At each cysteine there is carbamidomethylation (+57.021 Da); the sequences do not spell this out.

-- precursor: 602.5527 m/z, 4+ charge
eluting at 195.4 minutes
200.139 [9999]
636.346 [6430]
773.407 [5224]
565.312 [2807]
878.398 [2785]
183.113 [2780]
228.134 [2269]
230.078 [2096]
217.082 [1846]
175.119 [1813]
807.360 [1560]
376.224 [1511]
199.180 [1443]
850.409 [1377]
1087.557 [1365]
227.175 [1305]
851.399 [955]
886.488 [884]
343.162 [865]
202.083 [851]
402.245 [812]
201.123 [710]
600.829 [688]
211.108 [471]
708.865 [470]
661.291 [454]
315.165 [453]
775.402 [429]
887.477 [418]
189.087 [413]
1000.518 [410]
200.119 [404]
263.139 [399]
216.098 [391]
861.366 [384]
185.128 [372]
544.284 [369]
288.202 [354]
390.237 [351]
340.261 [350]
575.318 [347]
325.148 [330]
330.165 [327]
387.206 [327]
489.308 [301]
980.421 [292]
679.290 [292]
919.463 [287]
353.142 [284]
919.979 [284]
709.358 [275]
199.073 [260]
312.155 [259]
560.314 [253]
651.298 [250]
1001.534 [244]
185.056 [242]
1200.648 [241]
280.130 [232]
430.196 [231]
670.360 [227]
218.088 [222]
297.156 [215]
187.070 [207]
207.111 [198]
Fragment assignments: none
Peptide candidates: none found
Observed mass: 2406.182 Da

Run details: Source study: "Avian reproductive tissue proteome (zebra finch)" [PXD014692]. Sample: Taeniopygia guttata. The sample: run type: fraction series; extract: RIPA buffer protein extract, SDS-PAGE in-gel tryptic digest. Proteins were digested with trypsin. Run on Q Exactive, fragmented with HCD.